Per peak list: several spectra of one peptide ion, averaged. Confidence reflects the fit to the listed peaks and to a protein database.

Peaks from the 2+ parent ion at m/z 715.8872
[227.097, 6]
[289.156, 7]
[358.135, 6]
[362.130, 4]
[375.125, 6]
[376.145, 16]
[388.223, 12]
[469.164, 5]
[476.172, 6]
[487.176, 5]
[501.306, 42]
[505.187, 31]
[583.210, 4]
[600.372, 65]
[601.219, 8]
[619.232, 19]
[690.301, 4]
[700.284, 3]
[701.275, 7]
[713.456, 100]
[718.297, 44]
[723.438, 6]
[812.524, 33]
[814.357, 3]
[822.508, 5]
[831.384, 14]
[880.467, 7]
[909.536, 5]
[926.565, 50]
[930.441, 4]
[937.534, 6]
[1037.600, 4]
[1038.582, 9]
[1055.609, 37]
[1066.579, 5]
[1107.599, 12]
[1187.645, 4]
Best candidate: [Acetyl]-TTMENVIVLVNR - high
Bonds covered: 8 of 11
Stretches of unproven order: T1-M3, N11-R12
Peaks accounted for: 227.10 [b2-H2O] | 289.16 [y2] | 358.14 [b3-H2O] | 362.13 [TME internal] | 375.13 [MEN internal] | 376.15 [b3] | 388.22 [y3] | 476.17 [TMEN internal] | 487.18 [b4-H2O] | 501.31 [y4] | 505.19 [b4] | 600.37 [y5] | 601.22 [b5-H2O] | 619.23 [b5] | 690.30 [a6] | 700.28 [b6-H2O] | 701.28 [b6-NH3] | 713.46 [y6] | 718.30 [b6] | 812.52 [y7] | 814.36 [b7-NH3] | 831.38 [b7] | 909.54 [y8-NH3] | 926.57 [y8] | 930.44 [b8] | 1037.60 [y9-H2O] | 1038.58 [y9-NH3] | 1055.61 [y9]

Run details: This sample is of Zea mays origin. Ion dissociation was performed by CID.